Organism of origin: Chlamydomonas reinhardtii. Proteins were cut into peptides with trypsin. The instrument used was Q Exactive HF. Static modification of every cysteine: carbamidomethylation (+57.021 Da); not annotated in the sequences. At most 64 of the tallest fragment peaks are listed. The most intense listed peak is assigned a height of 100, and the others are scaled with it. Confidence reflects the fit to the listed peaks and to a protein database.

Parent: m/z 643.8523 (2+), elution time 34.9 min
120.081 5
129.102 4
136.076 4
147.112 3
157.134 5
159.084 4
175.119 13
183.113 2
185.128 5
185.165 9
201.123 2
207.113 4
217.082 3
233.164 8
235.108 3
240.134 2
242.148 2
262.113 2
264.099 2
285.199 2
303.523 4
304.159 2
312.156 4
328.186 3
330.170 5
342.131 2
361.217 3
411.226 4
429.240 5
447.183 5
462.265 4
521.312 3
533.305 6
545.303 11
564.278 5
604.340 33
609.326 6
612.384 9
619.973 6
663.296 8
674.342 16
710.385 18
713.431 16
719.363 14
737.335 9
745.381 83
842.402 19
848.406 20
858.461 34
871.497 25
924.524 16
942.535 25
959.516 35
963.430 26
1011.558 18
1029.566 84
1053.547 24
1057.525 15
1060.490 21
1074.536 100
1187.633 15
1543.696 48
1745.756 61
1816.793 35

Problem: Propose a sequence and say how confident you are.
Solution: VLDTLAEIQER [99%]

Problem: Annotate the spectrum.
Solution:
mz,ion
175.119,y1
185.165,a2
304.159,y2
328.186,b3
411.226,b4-H2O
429.240,b4
545.303,y4
674.342,y5
745.381,y6
858.461,y7
959.516,y8
1057.525,y9-NH3
1074.536,y9
1187.633,y10

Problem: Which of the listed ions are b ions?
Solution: b3 and b4.

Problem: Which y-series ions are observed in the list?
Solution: y1, y2, y4, y5, y6, y7, y8, y9 and y10.

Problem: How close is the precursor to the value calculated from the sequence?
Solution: The calculated m/z is 643.8512, so the error is +1.8 ppm.

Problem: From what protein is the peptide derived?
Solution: Uncharacterized protein (CHLRE_13g588550v5, A8HUY7), residues 208 to 218.